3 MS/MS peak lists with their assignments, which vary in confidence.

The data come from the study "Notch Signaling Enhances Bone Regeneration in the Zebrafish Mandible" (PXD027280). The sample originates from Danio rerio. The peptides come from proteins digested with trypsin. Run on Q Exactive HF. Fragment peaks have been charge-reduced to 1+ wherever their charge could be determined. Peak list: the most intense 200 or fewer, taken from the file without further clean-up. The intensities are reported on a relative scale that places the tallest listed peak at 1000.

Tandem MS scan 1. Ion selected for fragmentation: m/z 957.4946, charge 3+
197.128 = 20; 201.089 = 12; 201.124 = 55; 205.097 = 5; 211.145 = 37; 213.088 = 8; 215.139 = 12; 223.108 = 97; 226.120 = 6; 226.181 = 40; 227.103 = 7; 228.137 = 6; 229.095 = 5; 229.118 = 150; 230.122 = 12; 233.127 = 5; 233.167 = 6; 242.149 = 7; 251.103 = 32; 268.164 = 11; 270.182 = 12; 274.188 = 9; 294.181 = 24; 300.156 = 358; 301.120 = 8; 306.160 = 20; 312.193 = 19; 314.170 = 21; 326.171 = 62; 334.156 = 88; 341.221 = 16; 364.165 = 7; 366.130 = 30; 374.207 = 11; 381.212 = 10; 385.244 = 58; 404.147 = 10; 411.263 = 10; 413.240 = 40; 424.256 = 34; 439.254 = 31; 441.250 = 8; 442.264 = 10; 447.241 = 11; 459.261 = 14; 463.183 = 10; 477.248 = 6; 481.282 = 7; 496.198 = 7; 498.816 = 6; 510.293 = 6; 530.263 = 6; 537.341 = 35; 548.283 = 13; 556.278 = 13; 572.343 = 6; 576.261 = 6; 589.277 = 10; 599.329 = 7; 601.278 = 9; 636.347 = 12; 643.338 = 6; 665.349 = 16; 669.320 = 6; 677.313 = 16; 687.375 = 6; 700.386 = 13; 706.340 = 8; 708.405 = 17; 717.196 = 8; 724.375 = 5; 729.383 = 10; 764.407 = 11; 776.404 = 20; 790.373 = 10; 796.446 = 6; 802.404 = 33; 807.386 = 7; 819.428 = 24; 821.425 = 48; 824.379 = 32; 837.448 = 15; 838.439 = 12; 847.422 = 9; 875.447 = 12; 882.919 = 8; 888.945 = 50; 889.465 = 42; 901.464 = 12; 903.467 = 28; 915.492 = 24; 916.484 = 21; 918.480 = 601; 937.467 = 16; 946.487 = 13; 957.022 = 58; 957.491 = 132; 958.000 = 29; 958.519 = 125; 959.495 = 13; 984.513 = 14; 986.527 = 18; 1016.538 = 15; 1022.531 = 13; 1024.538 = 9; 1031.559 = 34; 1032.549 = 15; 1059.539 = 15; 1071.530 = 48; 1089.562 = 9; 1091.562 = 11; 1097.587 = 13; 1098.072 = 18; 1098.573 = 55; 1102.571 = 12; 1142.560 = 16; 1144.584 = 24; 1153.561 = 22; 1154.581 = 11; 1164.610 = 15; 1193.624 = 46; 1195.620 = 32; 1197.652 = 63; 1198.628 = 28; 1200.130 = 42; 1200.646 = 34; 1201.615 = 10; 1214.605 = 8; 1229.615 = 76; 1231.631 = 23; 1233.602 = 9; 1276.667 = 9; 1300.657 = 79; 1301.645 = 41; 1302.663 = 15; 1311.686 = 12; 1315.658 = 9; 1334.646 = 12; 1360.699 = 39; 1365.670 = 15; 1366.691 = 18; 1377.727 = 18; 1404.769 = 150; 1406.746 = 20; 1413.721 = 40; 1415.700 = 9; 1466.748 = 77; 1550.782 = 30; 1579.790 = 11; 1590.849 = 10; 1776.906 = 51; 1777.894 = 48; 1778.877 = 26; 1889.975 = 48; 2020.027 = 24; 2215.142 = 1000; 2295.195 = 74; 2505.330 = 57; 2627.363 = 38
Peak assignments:
- 636.35: y5
- 764.41: y6 +Q
- 821.43: y7 +G
- 918.48: y8 +P
- 1031.56: y9 +I
- 1404.77: y12 +PIY
- 1097.59: y18^2
- 2295.20: y19 +T
- 2505.33: y21 +PL
- 251.10: b2 +SY
- 366.13: b3 +D
- 463.18: b4 +P
- 576.26: b5 +L
- 677.31: b6 +T
- 824.38: b7 +F
- 937.47: b8 +I
- 223.11: a2
- 957.49: prec^3
- 268.16: int IPG
- 294.18: int PLT-H2O
- 312.19: int PLT
- 326.17: int DPL
- 374.21: int PIY
- 459.26: int PLTF
- 572.34: int PLTFI
Best match: SYDPLTFIQTDK[Carbamidomethyl]PIYIPGQTVNFR
Probability: 60%
Also possible: SYDPLTFIQTD[Carbamidomethyl]KPIYIPGQTVNFR (15%)
Same sequence; the site is what is uncertain.

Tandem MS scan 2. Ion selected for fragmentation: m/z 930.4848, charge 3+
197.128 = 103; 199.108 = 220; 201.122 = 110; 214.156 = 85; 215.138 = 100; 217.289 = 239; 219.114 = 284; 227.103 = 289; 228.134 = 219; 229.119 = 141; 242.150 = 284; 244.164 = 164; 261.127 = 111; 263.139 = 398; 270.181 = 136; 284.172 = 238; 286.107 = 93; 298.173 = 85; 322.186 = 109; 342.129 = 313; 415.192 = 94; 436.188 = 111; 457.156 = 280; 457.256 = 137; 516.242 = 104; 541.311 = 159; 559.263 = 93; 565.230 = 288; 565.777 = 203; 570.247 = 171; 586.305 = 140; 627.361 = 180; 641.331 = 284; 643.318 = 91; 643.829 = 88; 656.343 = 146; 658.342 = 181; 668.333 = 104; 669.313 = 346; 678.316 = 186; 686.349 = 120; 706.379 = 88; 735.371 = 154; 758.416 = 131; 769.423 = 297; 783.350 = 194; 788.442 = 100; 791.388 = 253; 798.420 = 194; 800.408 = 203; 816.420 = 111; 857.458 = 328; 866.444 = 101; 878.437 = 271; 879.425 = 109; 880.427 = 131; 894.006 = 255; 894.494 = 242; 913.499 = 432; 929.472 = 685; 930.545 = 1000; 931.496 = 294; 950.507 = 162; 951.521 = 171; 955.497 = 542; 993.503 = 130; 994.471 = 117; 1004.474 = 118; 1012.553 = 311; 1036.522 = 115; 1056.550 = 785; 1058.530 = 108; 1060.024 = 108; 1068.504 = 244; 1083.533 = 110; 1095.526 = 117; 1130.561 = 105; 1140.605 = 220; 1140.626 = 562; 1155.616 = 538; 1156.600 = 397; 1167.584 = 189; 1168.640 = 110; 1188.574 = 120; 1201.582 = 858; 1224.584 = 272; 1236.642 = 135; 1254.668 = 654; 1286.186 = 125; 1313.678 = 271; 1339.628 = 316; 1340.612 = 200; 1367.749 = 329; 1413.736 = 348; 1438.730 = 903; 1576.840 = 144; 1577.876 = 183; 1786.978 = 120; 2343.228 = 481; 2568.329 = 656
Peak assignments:
- 284.17: y2 +HK
- 541.31: y5 +VAS
- 656.34: y6 +D
- 769.42: y7 +L
- 955.50: y8 +W
- 1056.55: y9 +T
- 1155.62: y10 +V
- 1254.67: y11 +V
- 1367.75: y12 +L
- 788.44: y14^2 +HA
- 2343.23: y21
- 1236.64: y22^2 +E
- 219.11: b2 +AF
- 866.44: b16^2
- 857.46: b16-H2O^2
- 322.19: int IHA
- 342.13: int PED
- 457.16: int PEDD
- 516.24: int TWLD
- 669.31: int PEDDLV
Best match: AFPEDDLVN[Deamidated]PIHALVVTWLDVASHK picked at isotope +2
Probability: 90%
Modified residues: deamidation on N9
Molecular formula: C129H195N31O38
Bond coverage: 13 of 24
Source protein: Nidogen 1a (nid1a, F1RAG3)
Taxon: Danio rerio

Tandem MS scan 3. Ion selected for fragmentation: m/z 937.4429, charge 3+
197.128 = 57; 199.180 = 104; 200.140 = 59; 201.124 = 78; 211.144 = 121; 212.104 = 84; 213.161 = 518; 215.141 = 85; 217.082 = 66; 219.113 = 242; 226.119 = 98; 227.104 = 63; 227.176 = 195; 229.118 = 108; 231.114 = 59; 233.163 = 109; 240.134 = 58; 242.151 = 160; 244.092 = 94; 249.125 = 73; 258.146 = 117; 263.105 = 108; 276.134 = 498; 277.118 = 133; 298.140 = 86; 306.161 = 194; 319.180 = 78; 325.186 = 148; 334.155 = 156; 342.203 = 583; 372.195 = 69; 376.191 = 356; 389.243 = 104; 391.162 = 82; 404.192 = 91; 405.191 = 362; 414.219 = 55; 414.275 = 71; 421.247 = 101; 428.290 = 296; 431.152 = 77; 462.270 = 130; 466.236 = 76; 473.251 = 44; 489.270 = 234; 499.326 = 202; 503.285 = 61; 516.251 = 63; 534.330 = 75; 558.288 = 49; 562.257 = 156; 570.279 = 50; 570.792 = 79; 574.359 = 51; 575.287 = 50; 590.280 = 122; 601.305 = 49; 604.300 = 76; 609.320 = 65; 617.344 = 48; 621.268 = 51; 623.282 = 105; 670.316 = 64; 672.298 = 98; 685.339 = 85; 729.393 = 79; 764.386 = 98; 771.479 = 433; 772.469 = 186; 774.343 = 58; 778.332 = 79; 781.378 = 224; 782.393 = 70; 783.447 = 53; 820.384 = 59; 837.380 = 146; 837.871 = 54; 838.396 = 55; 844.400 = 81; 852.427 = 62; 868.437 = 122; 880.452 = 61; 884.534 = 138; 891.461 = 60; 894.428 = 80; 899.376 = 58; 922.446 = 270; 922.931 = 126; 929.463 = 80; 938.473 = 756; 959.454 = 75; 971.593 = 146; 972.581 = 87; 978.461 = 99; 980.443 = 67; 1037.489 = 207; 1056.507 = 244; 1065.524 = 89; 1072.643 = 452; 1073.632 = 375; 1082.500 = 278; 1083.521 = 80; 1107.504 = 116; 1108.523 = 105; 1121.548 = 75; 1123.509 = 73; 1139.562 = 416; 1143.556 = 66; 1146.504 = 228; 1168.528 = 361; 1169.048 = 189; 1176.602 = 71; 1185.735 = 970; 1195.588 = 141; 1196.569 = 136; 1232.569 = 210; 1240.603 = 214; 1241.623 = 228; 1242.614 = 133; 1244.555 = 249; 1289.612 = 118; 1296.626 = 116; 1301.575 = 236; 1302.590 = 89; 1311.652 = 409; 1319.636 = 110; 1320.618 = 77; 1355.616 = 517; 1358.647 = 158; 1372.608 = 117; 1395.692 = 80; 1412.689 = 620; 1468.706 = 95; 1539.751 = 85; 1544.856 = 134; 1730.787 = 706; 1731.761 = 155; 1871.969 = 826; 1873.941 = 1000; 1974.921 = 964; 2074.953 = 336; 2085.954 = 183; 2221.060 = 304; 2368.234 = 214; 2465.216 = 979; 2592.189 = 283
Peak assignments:
- 389.24: y3 +IEK
- 617.34: y5 +EV
- 1107.50: y10
- 1244.56: y11 +H
- 1301.58: y12 +G
- 1372.61: y13 +A
- 837.38: y16^2 +GML
- 1730.79: y17 +G
- 922.45: y18^2 +L
- 1974.92: y19 +M
- 1037.49: y20^2 +V
- 2221.06: y21 +F
- 1168.53: y22^2 +D
- 1232.57: y24^2 +GA
- 2592.19: y26 +GA
- 219.11: b2 +AF
- 276.13: b3 +G
- 404.19: b5 +AG
- 258.15: y2-H2O
- 929.46: y9-H2O
- 242.15: int LAG
- 244.09: int GAD
- 342.20: int EVI
- 391.16: int GADF
- 1302.59: y12 M+1
Best match: AFGAGADFVMLGGMLAGHC[Carbamidomethyl]ESGGEVIEK
Probability: 90%
Modified residues: carbamidomethylation on C19
Molecular formula: C121H188N32O39S3
Precursor error: +6.9 ppm
Bond coverage: 17 of 27
Source protein: GMP reductase (gmpr2, Q1RLT1)
Taxon: Danio rerio